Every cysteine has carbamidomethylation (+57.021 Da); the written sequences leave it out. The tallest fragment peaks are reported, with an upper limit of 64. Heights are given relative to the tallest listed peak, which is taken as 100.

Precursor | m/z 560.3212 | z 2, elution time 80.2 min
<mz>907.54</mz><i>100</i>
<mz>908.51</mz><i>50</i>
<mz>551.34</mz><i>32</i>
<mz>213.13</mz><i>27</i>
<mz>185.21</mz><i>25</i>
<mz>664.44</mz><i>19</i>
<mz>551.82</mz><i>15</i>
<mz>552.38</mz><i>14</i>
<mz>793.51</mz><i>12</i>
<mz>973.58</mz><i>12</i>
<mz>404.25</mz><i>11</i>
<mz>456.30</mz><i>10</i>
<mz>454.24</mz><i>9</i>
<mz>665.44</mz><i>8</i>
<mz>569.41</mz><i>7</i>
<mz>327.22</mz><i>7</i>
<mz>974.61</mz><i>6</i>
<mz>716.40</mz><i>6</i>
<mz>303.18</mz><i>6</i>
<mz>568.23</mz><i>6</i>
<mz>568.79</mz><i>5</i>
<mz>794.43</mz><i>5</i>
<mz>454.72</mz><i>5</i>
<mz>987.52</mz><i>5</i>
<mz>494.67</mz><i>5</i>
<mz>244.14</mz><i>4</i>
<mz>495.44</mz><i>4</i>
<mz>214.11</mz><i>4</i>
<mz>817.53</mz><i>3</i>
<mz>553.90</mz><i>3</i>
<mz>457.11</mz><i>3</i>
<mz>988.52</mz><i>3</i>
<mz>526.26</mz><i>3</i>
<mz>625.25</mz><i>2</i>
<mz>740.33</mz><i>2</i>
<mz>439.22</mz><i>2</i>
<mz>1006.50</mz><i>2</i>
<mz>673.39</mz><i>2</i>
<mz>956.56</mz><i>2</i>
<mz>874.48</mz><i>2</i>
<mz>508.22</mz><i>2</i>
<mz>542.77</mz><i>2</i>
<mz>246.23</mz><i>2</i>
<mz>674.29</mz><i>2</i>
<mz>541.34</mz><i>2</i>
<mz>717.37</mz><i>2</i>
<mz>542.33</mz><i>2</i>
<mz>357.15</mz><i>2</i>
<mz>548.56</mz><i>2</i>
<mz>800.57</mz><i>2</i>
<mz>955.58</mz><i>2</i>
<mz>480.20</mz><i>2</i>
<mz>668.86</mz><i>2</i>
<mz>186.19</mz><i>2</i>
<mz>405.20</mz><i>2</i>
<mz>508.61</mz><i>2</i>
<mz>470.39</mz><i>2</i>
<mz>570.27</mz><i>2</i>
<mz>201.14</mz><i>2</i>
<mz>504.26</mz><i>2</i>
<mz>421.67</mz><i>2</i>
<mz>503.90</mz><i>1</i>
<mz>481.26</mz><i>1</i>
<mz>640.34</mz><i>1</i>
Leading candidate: LVNELFTGVK (99%)
Modified residues: none
Formula: C52H86N12O15
Monoisotopic mass: 1118.6336 Da
Precursor error: -5.1 ppm
Intensity explained: 71%
Bonds covered: 9 of 9
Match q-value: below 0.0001
Neutral mass: 1118.628 Da
Order not fixed by the main ion series: none
Peaks accounted for: 246.23 -> y2, 303.18 -> y3, 404.25 -> y4, 664.44 -> y6, 793.51 -> y7, 907.54 -> y8, 454.24 -> y8++, 1006.50 -> y9, 213.13 -> b2, 327.22 -> b3, 456.30 -> b4, 569.41 -> b5, 716.40 -> b6, 817.53 -> b7, 874.48 -> b8, 973.58 -> b9, 439.22 -> b4-NH3, 955.58 -> b9-H2O, 956.56 -> b9-NH3, 185.21 -> a2, 541.34 -> a5, 405.20 -> y4 M+1, 457.11 -> b4 M+1, 570.27 -> b5 M+1, 665.44 -> y6 M+1, 717.37 -> b6 M+1, 794.43 -> y7 M+1, 908.51 -> y8 M+1, 974.61 -> b9 M+1

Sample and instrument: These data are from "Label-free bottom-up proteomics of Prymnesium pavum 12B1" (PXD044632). Organism(s): Prymnesium parvum. Recorded for this sample: strain: 12B1; material: lyophilized cell pellet; extract: tryptic peptides (urea/SDS lysate). Protease for the digest: trypsin. Peptides were fragmented with CID and the spectra were recorded on Orbitrap Fusion. Low-resolution MS/MS; allow 0.5 m/z on fragment masses.